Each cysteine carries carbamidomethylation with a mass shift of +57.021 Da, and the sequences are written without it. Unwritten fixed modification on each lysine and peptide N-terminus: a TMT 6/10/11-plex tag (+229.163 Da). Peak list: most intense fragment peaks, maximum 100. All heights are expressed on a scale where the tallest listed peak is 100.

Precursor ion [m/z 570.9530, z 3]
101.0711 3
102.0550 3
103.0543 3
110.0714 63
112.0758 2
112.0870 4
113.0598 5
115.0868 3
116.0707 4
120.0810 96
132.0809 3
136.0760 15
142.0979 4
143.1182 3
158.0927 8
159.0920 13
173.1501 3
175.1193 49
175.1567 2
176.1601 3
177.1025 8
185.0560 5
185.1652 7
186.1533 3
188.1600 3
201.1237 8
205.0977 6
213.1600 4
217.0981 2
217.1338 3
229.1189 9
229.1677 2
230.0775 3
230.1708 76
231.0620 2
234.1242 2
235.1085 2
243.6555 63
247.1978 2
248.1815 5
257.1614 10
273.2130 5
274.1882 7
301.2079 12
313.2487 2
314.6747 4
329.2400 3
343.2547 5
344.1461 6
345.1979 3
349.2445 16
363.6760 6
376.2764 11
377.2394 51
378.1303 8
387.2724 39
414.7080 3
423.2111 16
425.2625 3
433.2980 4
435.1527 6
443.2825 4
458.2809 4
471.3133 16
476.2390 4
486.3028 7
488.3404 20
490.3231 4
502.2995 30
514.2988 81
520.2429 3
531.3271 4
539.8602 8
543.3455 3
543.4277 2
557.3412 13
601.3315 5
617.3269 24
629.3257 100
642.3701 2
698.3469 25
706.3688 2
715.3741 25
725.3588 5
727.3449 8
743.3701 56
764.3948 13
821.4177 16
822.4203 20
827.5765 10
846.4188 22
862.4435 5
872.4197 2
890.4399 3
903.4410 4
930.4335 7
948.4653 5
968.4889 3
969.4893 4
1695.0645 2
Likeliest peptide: FHDNFGFDDLVR
P(correct): 99%
Competing matches: none close
Intensity explained: 67%
Bonds covered: 11 of 11
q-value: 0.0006
Protein's organism: Homo sapiens
Measured neutral mass: 1709.837 Da
Residues the ladder does not order: none
Interpreted peaks:
175.1193  y1
274.1882  y2
387.2724  y3
502.2995  y4
617.3269  y5
764.3948  y6
821.4177  y7
968.4889  y8
377.2394  b1
514.2988  b2
629.3257  b3
743.3701  b4
890.4399  b5
158.0927  y1-17
257.1614  y2-17
725.3588  b4-18
363.6760  b4-17^2
872.4197  b5-18
930.4335  b6-17
349.2445  a1
486.3028  a2
601.3315  a3
715.3741  a4
862.4435  a5
177.1025  internal FG-28
185.1652  internal LV-28
201.1237  internal DL-28
205.0977  internal FG
213.1600  internal LV
229.1189  internal DL
230.0775  internal DN
231.0620  internal DD
344.1461  internal DDL
378.1303  internal FDD
435.1527  internal GFDD
110.0714  imm(H)
112.0870  imm(R-17)
120.0810  imm(F)
230.1708  cleaved tag

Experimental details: Organism: Homo sapiens. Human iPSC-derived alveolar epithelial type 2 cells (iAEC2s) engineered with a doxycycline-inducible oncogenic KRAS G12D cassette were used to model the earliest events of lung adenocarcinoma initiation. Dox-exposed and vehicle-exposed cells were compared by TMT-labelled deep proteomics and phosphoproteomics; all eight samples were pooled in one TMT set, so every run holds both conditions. Sample conditions: strain: iPSC line with NKX2-1 GFP and SFTPC tdTomato reporters; material: iPSC-derived alveolar epithelial type 2 cells; genotype: doxycycline-inducible KRAS G12D in AAVS1; extract: whole proteome; tmt mix: doxycycline vs vehicle. Peptides were generated by digestion with trypsin. For these measurements the instrument was Q Exactive HF-X. These are deconvoluted peaks, so an ion of higher charge, the precursor included, can appear at its 1+ m/z.